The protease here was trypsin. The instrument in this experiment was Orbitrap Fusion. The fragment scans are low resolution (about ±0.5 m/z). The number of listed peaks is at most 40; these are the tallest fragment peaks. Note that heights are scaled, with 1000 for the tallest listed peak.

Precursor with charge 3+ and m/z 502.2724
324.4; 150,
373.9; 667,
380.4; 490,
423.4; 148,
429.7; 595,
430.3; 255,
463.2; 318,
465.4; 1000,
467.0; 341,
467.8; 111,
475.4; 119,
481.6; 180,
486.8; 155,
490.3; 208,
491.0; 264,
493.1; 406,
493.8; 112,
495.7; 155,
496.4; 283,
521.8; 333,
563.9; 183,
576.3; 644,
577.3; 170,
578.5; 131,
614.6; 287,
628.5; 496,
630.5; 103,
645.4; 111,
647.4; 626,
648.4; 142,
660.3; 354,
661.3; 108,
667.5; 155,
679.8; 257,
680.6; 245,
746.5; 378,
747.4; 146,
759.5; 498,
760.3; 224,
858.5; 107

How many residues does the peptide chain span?
A total of 14 residues.

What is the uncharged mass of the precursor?
Mass (neutral) 1503.795 Da, computed as (m/z − 1.00728) × 3.

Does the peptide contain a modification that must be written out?
No, there is none to report.

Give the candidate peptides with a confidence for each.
{"KEDSSLVVALNAMK": "99%"}

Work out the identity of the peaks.
* 465.4 = b9²⁺
* 373.9 = y7²⁺
* 576.3 = y5
* 647.4 = y6
* 429.7 = b8²⁺
* 759.5 = b7
* 380.4 = b7²⁺
* 746.5 = y7
* 660.3 = b6
* 521.8 = b10²⁺
* 463.2 = y4
* 614.6 = b12²⁺
* 496.4 = precursor-H2O³⁺
* 679.8 = b13²⁺ or y13-H2O²⁺
* 760.3 = b7 isotope
* 577.3 = y5 isotope
* 324.4 = y6²⁺
* 423.4 = y8²⁺
* 747.4 = y7 isotope
* 648.4 = y6 isotope
* 661.3 = b6 isotope
* 858.5 = b8